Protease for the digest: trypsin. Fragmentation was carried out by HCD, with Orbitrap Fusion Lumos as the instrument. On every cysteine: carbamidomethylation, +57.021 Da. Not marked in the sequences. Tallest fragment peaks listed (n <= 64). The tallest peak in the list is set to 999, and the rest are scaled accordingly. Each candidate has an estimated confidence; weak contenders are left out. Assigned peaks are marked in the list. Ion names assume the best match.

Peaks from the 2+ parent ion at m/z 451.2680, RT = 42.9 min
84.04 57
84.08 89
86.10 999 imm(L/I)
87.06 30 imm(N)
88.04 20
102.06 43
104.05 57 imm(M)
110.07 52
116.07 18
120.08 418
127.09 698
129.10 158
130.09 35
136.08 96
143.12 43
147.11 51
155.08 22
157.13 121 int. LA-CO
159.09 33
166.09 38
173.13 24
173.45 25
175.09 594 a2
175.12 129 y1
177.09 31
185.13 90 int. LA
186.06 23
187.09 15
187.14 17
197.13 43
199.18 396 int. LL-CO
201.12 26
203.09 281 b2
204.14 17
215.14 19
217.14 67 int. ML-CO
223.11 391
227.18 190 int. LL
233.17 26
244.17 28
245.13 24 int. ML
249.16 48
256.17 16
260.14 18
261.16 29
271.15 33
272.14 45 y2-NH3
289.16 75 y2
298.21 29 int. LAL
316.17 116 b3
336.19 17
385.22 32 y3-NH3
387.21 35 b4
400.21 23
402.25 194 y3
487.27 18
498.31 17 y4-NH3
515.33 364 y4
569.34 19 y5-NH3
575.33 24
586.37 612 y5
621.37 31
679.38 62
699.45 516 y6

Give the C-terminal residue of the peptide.
Arginine, i.e. R.

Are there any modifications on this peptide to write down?
No, none to report.

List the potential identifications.
  AMLALLNR (very high)

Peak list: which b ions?
b2, b3 and b4.

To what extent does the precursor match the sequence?
Calculation gives m/z 451.2680, hence an error of -0.1 ppm.

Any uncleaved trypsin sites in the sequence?
None were missed.